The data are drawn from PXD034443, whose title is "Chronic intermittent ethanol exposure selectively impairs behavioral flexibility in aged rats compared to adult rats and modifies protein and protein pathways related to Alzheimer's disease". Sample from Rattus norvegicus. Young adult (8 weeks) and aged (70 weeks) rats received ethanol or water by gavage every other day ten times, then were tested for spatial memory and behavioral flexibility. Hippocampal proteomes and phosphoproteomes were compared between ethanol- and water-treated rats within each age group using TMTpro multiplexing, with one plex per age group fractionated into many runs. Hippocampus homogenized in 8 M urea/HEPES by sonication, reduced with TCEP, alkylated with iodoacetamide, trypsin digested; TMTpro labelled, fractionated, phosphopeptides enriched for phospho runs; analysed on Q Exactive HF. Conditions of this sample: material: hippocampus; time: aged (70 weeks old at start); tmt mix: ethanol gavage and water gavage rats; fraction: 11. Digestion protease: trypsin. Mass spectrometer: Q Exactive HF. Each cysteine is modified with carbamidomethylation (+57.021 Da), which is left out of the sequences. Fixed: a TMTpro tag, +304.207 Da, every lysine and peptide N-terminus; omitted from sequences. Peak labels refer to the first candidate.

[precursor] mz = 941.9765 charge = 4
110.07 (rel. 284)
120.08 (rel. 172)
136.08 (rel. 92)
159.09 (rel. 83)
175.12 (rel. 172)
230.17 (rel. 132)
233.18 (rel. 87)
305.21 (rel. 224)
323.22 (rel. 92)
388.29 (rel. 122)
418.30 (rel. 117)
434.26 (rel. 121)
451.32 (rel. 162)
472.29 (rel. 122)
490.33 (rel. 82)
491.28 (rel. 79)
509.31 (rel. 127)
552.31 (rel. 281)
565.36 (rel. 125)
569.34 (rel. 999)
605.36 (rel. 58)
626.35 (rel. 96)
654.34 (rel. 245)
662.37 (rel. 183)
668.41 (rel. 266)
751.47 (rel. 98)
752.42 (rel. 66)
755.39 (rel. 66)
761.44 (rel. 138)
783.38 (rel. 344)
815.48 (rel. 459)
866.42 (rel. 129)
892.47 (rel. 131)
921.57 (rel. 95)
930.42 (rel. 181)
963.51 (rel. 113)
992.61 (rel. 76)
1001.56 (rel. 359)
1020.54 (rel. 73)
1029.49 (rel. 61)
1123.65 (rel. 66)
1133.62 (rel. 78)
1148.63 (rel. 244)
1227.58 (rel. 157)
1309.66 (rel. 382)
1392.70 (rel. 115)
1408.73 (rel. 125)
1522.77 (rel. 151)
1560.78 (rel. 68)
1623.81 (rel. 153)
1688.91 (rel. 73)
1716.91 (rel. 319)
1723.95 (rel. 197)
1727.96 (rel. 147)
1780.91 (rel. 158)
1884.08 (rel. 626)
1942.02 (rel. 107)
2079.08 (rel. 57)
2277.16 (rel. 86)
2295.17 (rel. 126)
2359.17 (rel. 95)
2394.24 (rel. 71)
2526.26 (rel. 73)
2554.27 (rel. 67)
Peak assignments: [(175.12, "y1"), (472.29, "y4"), (569.34, "y5"), (668.41, "y6"), (815.48, "y7"), (1001.56, "y8"), (1148.63, "y9"), (434.26, "b1"), (491.28, "b2"), (654.34, "b3"), (783.38, "b4"), (930.42, "b5"), (1029.49, "b6"), (1780.91, "b10"), (552.31, "y5-NH3"), (866.42, "b5-CH4SO"), (1227.58, "b8-CH4SO"), (1716.91, "b10-CH4SO"), (1942.02, "b12-CH4SO"), (2079.08, "b13-CH4SO"), (626.35, "a3"), (755.39, "a4"), (490.33, "int GK"), (605.36, "int DGK"), (752.42, "int FDGK"), (110.07, "immonium H"), (120.08, "immonium F"), (136.08, "immonium Y"), (159.09, "immonium W"), (305.21, "whole tag")]
Call: EGYEM[+15.9949]VFDGKPQHTNVCFWFVPPSLR
Posterior probability: 0.99
Lower-ranked matches: n/a
Mods: oxidation on M5 | Monoisotopic mass: 3763.8776 Da | Explained intensity: 57% | Bonds covered: 14 of 25 | Residues the ladder does not order: F7-K10, P11-C17, P23-L25